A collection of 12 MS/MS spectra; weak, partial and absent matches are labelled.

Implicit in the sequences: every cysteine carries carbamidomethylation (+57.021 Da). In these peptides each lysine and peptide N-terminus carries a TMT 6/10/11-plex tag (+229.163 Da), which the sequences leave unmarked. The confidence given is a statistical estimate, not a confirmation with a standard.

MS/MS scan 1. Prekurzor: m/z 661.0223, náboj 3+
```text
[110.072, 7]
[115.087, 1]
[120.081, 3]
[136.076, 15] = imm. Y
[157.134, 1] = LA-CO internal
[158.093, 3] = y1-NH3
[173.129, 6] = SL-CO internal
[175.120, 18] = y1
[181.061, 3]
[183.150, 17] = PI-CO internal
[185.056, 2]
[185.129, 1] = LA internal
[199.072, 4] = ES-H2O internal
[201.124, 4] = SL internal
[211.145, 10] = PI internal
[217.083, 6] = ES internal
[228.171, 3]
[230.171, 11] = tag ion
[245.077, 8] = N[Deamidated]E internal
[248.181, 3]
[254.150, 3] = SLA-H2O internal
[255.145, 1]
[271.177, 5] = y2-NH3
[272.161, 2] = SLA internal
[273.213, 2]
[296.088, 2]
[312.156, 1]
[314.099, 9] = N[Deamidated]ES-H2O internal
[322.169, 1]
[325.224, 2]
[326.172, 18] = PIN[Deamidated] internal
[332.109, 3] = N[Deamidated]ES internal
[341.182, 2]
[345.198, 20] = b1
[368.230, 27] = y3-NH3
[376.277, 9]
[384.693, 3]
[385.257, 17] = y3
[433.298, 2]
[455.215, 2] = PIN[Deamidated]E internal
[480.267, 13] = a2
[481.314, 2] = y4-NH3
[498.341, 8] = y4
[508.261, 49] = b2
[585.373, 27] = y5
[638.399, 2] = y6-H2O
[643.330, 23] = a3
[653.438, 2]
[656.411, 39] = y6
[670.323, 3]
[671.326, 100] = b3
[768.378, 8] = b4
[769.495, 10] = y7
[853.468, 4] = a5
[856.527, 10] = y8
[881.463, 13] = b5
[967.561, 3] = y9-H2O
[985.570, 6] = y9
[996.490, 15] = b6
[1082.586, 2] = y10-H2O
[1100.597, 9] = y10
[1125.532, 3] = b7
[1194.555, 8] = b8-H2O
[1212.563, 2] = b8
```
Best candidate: DYYPIN[Deamidated]ESLASLPLR
Estimated confidence: confident, 99%
Runners-up: -
Modified residues: deamidation on N6
Calculated monoisotopic mass: 1980.0407 Da
Precursor mass error: +2.2 ppm
Protein's organism: Mus musculus
Precursor neutral mass: 1980.045 Da

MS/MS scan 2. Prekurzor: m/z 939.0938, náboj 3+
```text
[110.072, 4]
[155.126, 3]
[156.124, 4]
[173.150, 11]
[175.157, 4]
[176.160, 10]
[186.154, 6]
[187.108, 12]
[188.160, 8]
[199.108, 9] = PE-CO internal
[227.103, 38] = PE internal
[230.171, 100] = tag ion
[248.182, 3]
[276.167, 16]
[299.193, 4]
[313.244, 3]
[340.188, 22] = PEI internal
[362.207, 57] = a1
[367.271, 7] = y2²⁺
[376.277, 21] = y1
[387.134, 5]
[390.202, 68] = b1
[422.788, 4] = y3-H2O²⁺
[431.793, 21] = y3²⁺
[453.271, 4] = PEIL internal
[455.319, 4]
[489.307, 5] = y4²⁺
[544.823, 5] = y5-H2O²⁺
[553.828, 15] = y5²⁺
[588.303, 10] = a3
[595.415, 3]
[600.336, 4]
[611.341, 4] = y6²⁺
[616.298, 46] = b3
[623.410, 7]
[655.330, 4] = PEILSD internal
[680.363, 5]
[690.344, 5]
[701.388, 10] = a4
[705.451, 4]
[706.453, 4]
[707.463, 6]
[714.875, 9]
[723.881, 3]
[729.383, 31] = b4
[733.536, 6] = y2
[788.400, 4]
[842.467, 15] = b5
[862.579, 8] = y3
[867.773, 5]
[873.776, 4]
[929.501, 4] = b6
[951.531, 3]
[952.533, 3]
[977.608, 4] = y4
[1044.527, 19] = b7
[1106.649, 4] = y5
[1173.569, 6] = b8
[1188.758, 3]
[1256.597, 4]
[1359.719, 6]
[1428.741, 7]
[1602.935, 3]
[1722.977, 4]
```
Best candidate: CPEILSDESS[Phospho]S[Phospho]DEDEKK
Estimated confidence: tentative, 45%
Runners-up: CPEILSDES[Phospho]S[Phospho]SDEDEKK, doubtful, 30%; CPEILSDES[Phospho]SS[Phospho]DEDEKK, doubtful, 25%
Protein's organism: Mus musculus
Precursor neutral mass: 2814.260 Da

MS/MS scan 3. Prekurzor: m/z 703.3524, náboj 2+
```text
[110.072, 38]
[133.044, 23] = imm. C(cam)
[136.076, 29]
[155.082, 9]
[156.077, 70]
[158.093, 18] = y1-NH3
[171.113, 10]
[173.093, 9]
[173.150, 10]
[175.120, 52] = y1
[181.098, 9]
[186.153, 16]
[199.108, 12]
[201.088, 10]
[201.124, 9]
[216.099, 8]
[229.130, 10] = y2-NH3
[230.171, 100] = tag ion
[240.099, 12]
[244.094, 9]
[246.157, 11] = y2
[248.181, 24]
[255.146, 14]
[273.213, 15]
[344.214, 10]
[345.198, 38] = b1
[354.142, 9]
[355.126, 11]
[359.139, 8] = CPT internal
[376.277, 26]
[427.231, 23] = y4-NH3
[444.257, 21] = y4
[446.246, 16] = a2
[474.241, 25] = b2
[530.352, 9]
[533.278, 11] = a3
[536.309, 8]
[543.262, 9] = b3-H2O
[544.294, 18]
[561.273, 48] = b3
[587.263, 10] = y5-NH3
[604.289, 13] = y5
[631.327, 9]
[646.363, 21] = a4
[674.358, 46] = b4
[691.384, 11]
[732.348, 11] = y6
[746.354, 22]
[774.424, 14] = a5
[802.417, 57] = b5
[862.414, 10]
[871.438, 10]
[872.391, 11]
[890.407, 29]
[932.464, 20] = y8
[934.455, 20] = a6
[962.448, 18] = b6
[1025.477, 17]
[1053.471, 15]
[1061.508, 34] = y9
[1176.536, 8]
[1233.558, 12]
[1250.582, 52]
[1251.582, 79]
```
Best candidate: N[Deamidated]ESLQCPTAR
Estimated confidence: confident, 99%
Runners-up: -
Modified residues: deamidation on N1
Calculated monoisotopic mass: 1404.6870 Da
Precursor mass error: +2.3 ppm
Protein's organism: Mus musculus
Precursor neutral mass: 1404.690 Da

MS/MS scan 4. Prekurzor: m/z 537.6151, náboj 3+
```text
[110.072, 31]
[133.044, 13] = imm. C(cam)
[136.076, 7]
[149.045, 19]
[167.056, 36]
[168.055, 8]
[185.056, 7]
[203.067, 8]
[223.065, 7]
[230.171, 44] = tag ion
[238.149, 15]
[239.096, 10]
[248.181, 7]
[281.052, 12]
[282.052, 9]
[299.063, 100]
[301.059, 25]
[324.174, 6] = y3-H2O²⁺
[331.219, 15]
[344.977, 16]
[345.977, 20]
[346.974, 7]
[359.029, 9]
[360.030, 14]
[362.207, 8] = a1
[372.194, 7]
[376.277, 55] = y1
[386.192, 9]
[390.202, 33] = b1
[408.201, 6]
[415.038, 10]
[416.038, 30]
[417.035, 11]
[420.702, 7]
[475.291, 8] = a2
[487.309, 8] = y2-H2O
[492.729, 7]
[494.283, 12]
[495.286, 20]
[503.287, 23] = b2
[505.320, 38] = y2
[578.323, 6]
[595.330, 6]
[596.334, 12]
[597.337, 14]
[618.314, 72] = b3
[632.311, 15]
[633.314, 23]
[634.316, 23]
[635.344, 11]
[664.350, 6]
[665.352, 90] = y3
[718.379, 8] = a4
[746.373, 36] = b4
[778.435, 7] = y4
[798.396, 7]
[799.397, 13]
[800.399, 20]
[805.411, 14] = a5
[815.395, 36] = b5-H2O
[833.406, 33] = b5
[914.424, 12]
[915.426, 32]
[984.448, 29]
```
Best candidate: CIN[Deamidated]QSICEK
Estimated confidence: confident, 98%
Runners-up: -
Modified residues: deamidation on N3
Calculated monoisotopic mass: 1609.8210 Da
Precursor mass error: +1.6 ppm
Protein's organism: Mus musculus
Precursor neutral mass: 1609.823 Da

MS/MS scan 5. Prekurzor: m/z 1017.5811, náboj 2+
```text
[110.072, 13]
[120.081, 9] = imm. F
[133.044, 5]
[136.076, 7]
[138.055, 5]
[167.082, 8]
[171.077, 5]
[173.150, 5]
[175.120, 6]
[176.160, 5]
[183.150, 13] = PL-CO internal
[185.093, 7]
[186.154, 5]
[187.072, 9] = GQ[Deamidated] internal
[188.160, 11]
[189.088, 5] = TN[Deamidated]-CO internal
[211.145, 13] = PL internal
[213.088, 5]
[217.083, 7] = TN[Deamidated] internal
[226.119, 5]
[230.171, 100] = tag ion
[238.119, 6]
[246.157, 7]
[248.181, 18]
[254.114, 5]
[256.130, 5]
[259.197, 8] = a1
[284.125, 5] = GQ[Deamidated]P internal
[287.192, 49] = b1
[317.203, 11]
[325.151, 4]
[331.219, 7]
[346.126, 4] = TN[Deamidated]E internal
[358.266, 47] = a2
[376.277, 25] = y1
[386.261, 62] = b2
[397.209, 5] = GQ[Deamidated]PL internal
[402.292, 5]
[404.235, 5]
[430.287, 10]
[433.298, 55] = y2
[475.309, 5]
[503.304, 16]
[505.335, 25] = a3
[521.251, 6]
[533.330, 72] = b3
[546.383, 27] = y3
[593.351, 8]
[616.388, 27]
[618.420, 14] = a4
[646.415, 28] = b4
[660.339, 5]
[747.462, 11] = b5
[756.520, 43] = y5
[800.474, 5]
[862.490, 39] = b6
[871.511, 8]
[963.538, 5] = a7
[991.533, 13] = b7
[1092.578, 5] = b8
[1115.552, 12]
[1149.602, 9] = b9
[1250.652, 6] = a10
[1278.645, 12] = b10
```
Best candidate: GVFITN[Deamidated]ETGQ[Deamidated]PLIGK
Estimated confidence: confident, 99%
Runners-up: -
Modified residues: deamidation on N6 and deamidation on Q10
Calculated monoisotopic mass: 2033.1451 Da
Precursor mass error: +1.3 ppm
Protein's organism: Mus musculus
Precursor neutral mass: 2033.148 Da

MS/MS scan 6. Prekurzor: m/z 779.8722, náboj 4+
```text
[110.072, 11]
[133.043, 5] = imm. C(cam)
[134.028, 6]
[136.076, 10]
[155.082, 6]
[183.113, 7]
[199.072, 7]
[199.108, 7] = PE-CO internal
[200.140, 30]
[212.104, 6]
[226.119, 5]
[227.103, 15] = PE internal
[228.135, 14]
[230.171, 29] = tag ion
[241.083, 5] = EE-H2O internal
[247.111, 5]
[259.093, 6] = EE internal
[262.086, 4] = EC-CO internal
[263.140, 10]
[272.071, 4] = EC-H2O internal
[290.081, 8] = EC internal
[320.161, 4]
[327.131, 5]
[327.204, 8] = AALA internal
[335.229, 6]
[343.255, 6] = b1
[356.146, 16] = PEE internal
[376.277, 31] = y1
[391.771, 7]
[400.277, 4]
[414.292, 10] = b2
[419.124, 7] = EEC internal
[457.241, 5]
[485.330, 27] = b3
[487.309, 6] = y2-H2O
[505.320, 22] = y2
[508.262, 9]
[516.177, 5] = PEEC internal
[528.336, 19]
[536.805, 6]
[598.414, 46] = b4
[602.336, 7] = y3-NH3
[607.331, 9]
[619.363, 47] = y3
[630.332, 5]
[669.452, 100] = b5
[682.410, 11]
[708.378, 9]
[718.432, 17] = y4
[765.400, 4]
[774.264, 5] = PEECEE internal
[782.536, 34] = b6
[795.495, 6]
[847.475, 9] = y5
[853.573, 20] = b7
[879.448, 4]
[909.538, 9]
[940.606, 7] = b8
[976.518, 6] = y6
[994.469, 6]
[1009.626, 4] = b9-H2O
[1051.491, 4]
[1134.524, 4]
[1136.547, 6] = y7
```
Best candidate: LAALALASSENSST[Phospho]PEECEEVNEK
Estimated confidence: tentative, 45%
Runners-up: LAALALASSENSS[Phospho]TPEECEEVNEK, doubtful, 20%; LAALALASSENS[Phospho]STPEECEEVNEK, doubtful, 15%; LAALALASS[Phospho]ENSSTPEECEEVNEK, doubtful, 15%
Protein's organism: Mus musculus
Precursor neutral mass: 3115.460 Da

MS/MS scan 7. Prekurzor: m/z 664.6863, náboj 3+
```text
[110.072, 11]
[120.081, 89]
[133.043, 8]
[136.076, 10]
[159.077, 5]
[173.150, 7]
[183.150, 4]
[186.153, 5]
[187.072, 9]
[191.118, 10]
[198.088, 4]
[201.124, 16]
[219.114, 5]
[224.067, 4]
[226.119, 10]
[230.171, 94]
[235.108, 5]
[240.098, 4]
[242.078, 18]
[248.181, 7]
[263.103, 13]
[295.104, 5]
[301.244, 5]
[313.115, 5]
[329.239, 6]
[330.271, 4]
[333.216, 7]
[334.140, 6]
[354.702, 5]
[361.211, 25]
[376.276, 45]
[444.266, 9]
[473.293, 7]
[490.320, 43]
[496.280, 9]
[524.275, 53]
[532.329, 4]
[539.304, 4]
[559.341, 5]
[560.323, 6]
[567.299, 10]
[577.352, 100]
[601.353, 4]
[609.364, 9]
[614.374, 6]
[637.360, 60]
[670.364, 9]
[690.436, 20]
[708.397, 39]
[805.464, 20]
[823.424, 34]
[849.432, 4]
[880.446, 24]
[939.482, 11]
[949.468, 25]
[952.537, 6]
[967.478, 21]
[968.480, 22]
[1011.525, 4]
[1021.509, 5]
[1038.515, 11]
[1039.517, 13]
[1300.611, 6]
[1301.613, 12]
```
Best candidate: unidentified
Precursor neutral mass: 1991.037 Da

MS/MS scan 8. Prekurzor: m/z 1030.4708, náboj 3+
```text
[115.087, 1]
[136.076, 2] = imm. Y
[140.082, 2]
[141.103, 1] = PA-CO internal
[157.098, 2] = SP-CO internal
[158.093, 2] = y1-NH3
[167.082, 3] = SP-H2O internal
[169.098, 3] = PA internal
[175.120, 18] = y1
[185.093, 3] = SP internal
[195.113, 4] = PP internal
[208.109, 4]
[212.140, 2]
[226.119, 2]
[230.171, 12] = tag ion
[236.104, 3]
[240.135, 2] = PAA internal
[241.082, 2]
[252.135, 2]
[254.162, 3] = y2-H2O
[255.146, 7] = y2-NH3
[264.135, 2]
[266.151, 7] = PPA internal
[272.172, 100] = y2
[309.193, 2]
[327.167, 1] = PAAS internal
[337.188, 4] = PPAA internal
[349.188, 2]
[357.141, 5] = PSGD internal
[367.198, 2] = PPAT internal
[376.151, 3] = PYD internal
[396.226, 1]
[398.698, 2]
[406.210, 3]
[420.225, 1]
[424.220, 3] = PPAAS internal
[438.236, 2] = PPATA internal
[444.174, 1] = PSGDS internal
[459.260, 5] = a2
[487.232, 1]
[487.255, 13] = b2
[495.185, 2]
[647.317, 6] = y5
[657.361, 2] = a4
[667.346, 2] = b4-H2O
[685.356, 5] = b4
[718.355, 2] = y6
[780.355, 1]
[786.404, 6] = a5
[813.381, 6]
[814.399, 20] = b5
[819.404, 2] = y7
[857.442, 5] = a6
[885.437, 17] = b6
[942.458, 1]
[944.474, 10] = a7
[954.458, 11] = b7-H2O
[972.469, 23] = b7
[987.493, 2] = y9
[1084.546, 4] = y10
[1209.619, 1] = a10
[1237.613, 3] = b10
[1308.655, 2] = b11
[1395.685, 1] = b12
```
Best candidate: PCPTEASPPAASPSGDSS[Phospho]PPATAPYDPR
Estimated confidence: tentative, 55%
Runners-up: PCPTEASPPAASPSGDS[Phospho]SPPATAPYDPR, doubtful, 20%; PCPTEASPPAASPS[Phospho]GDSSPPATAPYDPR, doubtful, 15%; PCPTEASPPAAS[Phospho]PSGDSSPPATAPYDPR, doubtful, 5%
Protein's organism: Mus musculus
Precursor neutral mass: 3088.391 Da

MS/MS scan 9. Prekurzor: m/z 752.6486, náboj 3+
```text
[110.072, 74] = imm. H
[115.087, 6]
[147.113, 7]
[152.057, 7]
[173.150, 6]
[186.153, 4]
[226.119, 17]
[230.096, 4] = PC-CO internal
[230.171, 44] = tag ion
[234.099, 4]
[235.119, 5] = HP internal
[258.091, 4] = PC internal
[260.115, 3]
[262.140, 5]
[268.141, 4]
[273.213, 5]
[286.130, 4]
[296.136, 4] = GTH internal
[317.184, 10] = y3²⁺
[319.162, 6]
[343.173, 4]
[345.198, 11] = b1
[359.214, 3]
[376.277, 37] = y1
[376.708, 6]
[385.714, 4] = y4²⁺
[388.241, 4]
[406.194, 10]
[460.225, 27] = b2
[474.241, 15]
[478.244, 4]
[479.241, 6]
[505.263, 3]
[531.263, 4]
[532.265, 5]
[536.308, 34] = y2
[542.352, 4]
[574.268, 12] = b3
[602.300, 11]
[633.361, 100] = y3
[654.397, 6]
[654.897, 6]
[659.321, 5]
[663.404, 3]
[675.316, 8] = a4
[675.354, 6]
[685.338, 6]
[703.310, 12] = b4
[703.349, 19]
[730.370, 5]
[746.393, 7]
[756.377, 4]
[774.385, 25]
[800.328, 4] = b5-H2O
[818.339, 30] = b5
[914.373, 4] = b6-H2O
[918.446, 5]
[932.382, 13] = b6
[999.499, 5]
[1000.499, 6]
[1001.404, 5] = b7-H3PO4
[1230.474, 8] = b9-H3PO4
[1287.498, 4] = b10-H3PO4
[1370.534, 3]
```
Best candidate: DDNEDNS[Phospho]NDGTHPCK
Estimated confidence: fairly confident, 95%
Runners-up: -
Modified residues: phosphorylation on S7
Calculated monoisotopic mass: 2254.9204 Da
Precursor mass error: +1.6 ppm
Protein's organism: Mus musculus
Precursor neutral mass: 2254.924 Da

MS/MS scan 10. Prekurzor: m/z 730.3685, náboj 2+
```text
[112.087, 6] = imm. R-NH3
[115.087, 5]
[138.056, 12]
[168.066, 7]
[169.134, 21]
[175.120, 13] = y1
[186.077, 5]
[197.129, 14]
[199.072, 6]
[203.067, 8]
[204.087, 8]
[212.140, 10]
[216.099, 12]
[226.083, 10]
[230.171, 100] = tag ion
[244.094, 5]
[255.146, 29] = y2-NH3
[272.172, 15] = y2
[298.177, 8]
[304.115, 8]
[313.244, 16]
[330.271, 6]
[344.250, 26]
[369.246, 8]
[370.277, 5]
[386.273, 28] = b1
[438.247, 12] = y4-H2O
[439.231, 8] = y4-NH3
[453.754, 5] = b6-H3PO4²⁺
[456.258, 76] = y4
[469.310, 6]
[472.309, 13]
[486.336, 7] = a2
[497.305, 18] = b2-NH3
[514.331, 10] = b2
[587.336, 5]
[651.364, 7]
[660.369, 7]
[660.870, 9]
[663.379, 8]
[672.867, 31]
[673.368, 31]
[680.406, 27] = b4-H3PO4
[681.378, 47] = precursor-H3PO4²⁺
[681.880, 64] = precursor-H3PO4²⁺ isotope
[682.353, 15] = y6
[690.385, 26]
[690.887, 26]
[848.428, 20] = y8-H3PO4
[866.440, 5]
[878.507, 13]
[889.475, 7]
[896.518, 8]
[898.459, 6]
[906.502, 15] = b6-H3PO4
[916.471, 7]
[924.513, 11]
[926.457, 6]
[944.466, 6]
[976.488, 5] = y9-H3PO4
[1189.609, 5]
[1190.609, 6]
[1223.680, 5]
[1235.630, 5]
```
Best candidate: RQPS[Phospho]PQ[Deamidated]PSPR
Estimated confidence: confident, 99%
Runners-up: -
Modified residues: phosphorylation on S4 and deamidation on Q6
Calculated monoisotopic mass: 1458.7183 Da
Precursor mass error: +2.8 ppm
Protein's organism: Mus musculus
Precursor neutral mass: 1458.722 Da

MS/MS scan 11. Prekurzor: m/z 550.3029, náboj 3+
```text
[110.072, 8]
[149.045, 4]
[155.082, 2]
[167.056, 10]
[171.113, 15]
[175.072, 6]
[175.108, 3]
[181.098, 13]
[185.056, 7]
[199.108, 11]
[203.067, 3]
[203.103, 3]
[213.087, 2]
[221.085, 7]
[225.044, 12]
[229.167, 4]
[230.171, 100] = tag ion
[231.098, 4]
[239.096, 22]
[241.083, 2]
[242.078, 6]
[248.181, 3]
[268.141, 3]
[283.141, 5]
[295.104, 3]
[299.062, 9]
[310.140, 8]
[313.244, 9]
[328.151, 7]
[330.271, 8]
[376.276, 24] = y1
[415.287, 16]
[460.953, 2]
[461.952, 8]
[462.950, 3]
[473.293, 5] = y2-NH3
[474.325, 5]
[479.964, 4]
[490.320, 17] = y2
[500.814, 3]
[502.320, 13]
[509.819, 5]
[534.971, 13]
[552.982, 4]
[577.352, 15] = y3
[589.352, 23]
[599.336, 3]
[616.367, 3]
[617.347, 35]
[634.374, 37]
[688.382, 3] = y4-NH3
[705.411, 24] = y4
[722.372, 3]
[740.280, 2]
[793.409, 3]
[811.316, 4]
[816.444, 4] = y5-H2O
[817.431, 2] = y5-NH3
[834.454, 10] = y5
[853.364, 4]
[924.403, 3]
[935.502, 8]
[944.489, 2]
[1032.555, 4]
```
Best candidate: QN[Deamidated]DLIEQSNK picked at isotope +1
Estimated confidence: tentative, 45%
Runners-up: Q[Deamidated]NDLIEQSNK picked at isotope +1, doubtful, 35%; Q[Deamidated]N[Deamidated]DLIEQSNK, doubtful, 10%
Precursor neutral mass: 1647.887 Da (M+1 peak)

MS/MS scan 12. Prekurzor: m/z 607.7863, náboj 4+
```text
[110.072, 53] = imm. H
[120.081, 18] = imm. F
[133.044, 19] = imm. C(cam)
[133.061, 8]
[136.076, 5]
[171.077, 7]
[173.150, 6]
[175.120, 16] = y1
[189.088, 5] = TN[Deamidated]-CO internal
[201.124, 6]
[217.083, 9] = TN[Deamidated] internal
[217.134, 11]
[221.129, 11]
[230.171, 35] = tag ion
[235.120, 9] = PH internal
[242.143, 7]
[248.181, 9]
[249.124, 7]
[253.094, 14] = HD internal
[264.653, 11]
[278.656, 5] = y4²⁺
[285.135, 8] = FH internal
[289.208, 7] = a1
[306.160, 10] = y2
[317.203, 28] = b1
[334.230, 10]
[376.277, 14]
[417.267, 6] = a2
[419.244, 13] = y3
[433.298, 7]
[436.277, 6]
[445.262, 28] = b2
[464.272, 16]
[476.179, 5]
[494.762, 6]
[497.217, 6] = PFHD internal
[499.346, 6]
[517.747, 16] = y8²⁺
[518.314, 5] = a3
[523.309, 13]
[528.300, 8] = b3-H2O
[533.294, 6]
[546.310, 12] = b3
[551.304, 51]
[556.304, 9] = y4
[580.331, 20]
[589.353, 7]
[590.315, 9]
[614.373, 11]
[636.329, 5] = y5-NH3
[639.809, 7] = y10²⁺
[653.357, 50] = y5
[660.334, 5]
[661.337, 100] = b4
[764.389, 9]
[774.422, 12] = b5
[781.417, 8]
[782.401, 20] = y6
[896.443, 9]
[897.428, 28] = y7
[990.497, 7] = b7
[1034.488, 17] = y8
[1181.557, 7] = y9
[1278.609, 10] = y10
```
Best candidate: SQTN[Deamidated]LTDCPFHDQ[Deamidated]PHLMR
Estimated confidence: confident, 99%
Runners-up: -
Modified residues: deamidation on N4 and deamidation on Q13
Calculated monoisotopic mass: 2427.1150 Da
Precursor mass error: +0.4 ppm
Protein's organism: Mus musculus
Precursor neutral mass: 2427.116 Da

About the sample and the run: Sample organism: Mus musculus. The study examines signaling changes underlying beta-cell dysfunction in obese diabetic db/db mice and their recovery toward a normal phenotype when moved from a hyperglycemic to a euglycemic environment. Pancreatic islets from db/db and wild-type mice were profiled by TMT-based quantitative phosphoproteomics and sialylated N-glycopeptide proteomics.